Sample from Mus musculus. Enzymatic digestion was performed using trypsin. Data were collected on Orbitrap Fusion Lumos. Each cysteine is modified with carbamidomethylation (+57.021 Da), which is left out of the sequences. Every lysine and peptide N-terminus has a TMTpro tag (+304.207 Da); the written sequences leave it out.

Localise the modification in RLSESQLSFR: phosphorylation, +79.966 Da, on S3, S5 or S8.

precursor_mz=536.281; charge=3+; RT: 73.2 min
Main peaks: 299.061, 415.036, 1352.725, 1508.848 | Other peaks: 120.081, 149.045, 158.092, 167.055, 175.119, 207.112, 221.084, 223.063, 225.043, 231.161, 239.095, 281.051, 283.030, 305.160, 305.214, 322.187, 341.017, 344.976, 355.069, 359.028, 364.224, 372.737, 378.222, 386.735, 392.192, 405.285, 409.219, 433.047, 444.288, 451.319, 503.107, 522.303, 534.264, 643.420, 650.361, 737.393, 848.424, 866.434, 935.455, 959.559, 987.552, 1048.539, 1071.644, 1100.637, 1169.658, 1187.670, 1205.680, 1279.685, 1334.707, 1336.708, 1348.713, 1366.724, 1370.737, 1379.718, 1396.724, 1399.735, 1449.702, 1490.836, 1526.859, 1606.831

So it is S3: RLS(ph)ESQLSFR. Take y6 at 737.393 and y7 at 866.434: this evidence fits S3 and not S5. Judged by y3 at 409.219, y4 at 522.303 and y6 at 737.393, the fit is to S3 and not to S8.

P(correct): 0.99
Annotation:
immonium F	120.081
y1-17	158.092
y1	175.119
b1^2	231.161
y2-17	305.160
intact tag	305.214
y2	322.187
b4-98^2	386.735
y3-17	392.192
y3	409.219
y4	522.303
b6-18^2	534.264
b3-98	643.420
y5	650.361
y6	737.393
y7-18	848.424
y7	866.434
y8-98	935.455
b6-98	987.552
y9-98	1048.539
b7-98	1100.637
b8-98	1187.670
p	1606.831